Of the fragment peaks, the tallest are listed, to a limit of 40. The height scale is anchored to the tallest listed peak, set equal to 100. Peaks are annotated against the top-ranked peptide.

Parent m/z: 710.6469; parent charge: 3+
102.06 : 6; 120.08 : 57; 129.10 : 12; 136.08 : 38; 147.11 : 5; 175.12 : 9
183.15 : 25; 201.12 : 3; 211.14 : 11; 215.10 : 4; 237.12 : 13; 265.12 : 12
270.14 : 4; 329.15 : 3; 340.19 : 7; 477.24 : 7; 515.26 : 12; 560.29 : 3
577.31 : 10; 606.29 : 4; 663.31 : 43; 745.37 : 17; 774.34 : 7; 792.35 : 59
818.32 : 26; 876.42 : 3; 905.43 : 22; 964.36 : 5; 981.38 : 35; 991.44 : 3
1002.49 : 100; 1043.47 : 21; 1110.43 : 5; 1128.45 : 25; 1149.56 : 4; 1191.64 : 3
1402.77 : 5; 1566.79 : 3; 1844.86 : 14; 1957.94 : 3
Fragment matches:
* 175.12 = y1
* 477.24 = y4
* 606.29 = y5
* 663.31 = y6
* 792.35 = y7
* 905.43 = y8
* 1002.49 = y9
* 1149.56 = y10
* 818.32 = b7
* 981.38 = b8
* 1128.45 = b9
* 774.34 = y7-18
* 964.36 = b8-17
* 183.15 = int. PI-28
* 211.14 = int. PI
* 340.19 = int. PIE
* 102.06 = E immonium
* 120.08 = F immonium
* 136.08 = Y immonium
Call: KDDNSEEYFPIEGENSTR [99%]
Modified residues: none | Calculated mass: 2128.9185 Da | Precursor error: +0.2 ppm | Intensity explained: 76% | Bonds covered: 9 of 17 | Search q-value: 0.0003 | Protein: Uncharacterized protein (Tb11.01.8770, Q380Y7)

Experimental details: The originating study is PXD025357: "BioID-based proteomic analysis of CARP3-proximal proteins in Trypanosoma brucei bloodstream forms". Sample: Trypanosoma brucei. The sample: material: cells; time: bloodstream form. The sample was digested using trypsin. The data come from Q Exactive. Fragment m/z values are singly charged equivalents where a charge could be assigned, and as recorded otherwise.